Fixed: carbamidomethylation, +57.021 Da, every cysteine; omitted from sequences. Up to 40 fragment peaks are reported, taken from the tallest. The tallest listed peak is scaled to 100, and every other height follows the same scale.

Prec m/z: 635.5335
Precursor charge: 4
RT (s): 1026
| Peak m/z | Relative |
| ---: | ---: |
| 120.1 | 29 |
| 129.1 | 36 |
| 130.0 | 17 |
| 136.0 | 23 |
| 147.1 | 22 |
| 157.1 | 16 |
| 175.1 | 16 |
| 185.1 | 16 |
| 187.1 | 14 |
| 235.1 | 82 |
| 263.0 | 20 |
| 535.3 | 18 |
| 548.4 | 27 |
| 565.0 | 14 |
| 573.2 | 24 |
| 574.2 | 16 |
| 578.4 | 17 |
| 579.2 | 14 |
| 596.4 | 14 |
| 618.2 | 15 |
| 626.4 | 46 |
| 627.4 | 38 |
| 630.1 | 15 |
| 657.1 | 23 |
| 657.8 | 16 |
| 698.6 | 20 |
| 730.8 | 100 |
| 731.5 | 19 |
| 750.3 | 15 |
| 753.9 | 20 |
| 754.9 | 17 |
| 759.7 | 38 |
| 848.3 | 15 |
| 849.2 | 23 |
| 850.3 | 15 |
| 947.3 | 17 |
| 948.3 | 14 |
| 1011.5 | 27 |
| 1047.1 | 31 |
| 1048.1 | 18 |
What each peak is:
y_1	147.1
y_4	565.0
y_9++	626.4
y_11++	753.9
y_14++	947.3
y_15++	1011.5
y_16++	1047.1
y_16+++	698.6
y_17+++	730.8
y_18+++	759.7
b_2	263.0
y_1-H2O	129.1
a_2	235.1
imm(F)	120.1
Proposed sequence: DFSPAEEEQVRKENEWCEEK
Assignment confidence: firm, 99%
Mods: only the fixed ones | Calculated monoisotopic mass: 2538.0969 Da | Protein match: GEO01111p1 (SkpA, O77430) | Protein positions: 143-162 | Protein's organism: Drosophila melanogaster | Measured neutral mass: 2538.105 Da

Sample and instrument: The study covers Drosophila melanogaster and Homo sapiens. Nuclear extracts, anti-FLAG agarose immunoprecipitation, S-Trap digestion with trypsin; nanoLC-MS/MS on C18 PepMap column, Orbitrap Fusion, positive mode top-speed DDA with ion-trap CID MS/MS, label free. Conditions of this sample: strain: S2. The protease here was trypsin. Instrument: Orbitrap Fusion. Expect fragment mass errors of up to 0.5 m/z.